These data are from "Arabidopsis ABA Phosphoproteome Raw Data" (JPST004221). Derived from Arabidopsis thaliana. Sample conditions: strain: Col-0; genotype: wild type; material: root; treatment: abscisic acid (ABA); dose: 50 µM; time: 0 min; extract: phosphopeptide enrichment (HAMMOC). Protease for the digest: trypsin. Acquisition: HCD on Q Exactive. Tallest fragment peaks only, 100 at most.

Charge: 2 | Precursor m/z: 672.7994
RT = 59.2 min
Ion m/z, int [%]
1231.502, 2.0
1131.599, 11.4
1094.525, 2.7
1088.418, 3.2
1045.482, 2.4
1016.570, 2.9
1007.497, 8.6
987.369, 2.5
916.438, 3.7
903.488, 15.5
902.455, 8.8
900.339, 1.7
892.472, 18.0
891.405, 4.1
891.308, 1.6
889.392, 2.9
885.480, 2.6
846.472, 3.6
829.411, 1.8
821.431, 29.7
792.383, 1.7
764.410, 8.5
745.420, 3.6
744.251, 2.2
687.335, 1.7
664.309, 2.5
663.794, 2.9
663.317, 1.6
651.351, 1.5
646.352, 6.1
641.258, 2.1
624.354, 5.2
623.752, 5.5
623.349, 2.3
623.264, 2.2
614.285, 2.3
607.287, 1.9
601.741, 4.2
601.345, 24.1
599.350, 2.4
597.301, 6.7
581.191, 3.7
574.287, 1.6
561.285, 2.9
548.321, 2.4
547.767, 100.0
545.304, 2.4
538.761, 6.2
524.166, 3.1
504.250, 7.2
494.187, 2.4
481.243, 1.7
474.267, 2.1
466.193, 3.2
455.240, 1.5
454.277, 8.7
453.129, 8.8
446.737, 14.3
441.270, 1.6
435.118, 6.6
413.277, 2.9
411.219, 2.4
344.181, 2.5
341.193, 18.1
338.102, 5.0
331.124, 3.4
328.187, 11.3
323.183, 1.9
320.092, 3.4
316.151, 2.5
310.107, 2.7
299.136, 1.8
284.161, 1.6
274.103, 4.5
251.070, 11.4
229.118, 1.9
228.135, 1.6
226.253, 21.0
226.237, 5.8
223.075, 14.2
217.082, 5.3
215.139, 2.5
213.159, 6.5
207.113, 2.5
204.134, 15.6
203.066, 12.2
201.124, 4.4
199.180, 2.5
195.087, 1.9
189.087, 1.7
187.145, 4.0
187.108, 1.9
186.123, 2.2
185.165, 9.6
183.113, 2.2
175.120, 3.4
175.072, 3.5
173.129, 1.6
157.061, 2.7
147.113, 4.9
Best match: C[+47.9847]VSDAGYFIHGK
ID confidence: 0.90
PTMs: trioxidation on C1
Monoisotopic mass: 1343.5816 Da
Mass error: +2.0 ppm
Explained intensity: 62%
Bonds covered: 11 of 11
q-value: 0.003
Observed mass: 1343.584 Da
Order not shown by the fragments: none
Peak identities: 147.11 (y1) | 175.07 (SD-28 internal) | 186.12 (y2-18) | 187.11 (y2-17) | 195.09 (HG internal) | 203.07 (SD internal) | 204.13 (y2) | 223.08 (a2) | 251.07 (b2) | 274.10 (SDA internal) | 310.11 (a3) | 320.09 (b3-18) | 323.18 (y3-18) | 331.12 (SDAG internal) | 338.10 (b3) | 341.19 (y3) | 411.22 (y7(2+)) | 435.12 (b4-18) | 446.74 (y8(2+)) | 453.13 (b4) | 454.28 (y4) | 455.24 (FIHG internal) | 481.24 (GYFI internal) | 504.25 (y9(2+)) | 524.17 (b5) | 538.76 (y10-18(2+)) | 547.77 (y10(2+)) | 561.29 (YFIH internal) | 581.19 (b6) | 597.30 (y11(2+)) | 601.35 (y5) | 663.79 (p-18(2+)) | 744.25 (b7) | 764.41 (y6) | 821.43 (y7) | 892.47 (y8) | 1007.50 (y9) | 1094.53 (y10)